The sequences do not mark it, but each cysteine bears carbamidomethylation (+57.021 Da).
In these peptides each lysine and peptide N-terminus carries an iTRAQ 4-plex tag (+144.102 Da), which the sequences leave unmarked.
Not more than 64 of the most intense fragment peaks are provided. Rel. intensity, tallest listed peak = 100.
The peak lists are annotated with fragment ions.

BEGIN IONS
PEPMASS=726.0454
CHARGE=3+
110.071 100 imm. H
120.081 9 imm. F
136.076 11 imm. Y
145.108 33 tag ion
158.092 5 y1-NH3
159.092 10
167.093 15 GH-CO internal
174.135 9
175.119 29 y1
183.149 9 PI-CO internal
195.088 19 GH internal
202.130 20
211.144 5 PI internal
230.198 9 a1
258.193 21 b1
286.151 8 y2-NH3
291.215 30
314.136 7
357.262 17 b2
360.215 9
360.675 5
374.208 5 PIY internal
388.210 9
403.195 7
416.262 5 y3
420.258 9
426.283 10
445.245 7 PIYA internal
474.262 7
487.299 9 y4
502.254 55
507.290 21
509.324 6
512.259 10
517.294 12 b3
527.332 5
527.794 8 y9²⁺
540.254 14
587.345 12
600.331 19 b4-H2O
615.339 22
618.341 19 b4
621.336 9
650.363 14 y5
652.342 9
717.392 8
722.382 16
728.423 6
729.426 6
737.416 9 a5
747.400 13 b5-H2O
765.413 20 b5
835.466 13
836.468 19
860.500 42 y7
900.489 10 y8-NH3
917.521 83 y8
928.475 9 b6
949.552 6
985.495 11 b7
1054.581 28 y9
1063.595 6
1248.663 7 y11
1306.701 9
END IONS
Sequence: IVCTFYGHHGPIYALQR, 0.99
Chemical formula: C98[13C]3H150N27[15N]O24S | Monoisotopic mass: 2175.1169 Da | Bond coverage: 14 of 16 | Species: Mus musculus

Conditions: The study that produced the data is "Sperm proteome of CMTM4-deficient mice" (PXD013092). Taxonomy: Mus musculus. Protease for the digest: trypsin. The data come from Q Exactive.